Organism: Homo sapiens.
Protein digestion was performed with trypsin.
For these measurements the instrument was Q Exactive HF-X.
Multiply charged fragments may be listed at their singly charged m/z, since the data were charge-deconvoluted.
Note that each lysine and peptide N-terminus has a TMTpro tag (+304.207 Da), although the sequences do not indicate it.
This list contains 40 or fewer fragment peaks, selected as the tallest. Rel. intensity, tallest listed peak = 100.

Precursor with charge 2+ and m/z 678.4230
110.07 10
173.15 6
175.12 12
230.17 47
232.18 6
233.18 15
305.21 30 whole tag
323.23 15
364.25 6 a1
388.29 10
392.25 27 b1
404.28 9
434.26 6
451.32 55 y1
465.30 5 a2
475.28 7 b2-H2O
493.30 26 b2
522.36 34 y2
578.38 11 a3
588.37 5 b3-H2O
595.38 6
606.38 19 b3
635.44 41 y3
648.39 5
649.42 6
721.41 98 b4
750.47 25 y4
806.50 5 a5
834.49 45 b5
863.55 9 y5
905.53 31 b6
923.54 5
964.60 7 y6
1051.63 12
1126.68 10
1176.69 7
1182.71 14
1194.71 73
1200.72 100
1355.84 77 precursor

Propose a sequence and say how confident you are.
- STIDLAK (0.99)

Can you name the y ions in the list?
y1, y2, y3, y4, y5 and y6.